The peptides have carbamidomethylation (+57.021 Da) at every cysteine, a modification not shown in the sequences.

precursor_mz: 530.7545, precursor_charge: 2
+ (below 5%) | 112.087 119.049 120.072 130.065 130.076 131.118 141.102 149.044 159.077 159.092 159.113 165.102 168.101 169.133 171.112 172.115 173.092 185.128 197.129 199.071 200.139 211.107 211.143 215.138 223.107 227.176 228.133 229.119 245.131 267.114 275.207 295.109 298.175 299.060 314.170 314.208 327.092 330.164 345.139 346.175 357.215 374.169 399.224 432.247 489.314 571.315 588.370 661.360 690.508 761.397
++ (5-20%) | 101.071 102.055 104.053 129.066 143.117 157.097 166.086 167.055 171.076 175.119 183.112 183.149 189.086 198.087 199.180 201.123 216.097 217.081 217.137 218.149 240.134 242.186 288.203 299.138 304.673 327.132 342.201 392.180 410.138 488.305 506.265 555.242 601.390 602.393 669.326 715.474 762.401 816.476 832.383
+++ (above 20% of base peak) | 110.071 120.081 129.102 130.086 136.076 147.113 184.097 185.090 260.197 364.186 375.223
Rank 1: K(succ)YYMDLK
Estimated confidence: very strong
PTMs: succinylation on K1
Calculated monoisotopic mass: 1059.4947 Da
Precursor mass error: -0.2 ppm
Bonds covered: 6 of 6
From protein: Transcriptional activator protein Pur-alpha (Pura, P42669)
Organism: Mus musculus
Stretches of unproven order: none
Fragment ions:
104.053: Imm-M
129.102: y1-H2O+
130.086: y1-NH3+
136.076: Imm-Y
147.113: y1+
201.123: a1+
242.186: y2-H2O+
260.197: y2+
357.215: y3-H2O+
364.186: a2+
374.169: b2-H2O+
375.223: y3+
392.180: b2+
410.138: YMD internal
506.265: y4+
555.242: b3+
669.326: y5+
832.383: y6+

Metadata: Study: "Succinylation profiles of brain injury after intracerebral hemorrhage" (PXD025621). The sample material stems from Mus musculus. Sample details: strain: C57BL/6; material: brain tissue; treatment: sham (saline injection); time: 3 days after surgery; extract: succinyllysine-enriched peptides. Protein digestion was performed with trypsin. Spectra from Q Exactive HF, fragmentation method HCD.